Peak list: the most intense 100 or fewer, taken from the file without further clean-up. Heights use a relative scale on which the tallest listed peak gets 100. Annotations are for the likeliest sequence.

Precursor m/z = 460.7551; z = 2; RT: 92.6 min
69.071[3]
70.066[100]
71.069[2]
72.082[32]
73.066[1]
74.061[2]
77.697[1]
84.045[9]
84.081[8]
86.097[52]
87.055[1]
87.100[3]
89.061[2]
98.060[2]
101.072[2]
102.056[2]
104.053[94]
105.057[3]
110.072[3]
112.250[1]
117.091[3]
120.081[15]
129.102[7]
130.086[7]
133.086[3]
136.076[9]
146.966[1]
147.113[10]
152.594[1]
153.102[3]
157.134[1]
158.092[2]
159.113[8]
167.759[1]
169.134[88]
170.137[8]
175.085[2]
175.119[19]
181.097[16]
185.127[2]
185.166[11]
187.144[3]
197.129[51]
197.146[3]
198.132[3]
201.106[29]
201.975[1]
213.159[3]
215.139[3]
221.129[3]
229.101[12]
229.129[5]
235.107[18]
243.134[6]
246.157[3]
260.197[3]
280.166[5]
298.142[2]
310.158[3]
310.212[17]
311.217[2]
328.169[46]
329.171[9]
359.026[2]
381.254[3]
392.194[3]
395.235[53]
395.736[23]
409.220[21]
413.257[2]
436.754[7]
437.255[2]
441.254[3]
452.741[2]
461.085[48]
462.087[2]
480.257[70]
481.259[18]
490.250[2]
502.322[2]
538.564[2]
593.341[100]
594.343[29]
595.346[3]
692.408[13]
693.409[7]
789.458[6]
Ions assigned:
70.066	immonium P
71.069	immonium P M+1
72.082	immonium V
86.097	immonium L/I
87.100	immonium L/I M+1
104.053	immonium M
105.057	immonium M M+1
136.076	immonium Y
157.134	internal LA-CO
158.092	y1-NH3
169.134	internal PV-CO
170.137	internal PV-CO M+1
175.119	y1
185.127	internal LA
185.166	internal VL-CO
197.129	internal PV
198.132	internal PV M+1
201.106	a2
213.159	internal VL
229.101	b2
229.129	y2-NH3
235.107	internal AY
246.157	y2
310.158	b3-H2O
310.212	internal PVL
311.217	internal PVL M+1
328.169	b3
329.171	b3 M+1
392.194	y3-NH3
395.235	y7²⁺
395.736	y7²⁺ M+1
409.220	y3
413.257	a4
441.254	b4
480.257	y4
481.259	y4 M+1
593.341	y5
594.343	y5 M+1
595.346	y5 M+2
692.408	y6
693.409	y6 M+1
789.458	y7
Best hit: MPVLAYAR (99%)
Modifications: none
Elemental formula: C42H69N11O10S
Precursor error: +0.7 ppm
Bonds covered: 7 of 7
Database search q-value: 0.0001
Measured neutral mass: 919.496 Da
Order not fixed by the main ion series: none

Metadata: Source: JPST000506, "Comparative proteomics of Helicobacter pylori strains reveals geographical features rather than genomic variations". Sample details: organism: Helicobacter pylori. Protease: trypsin.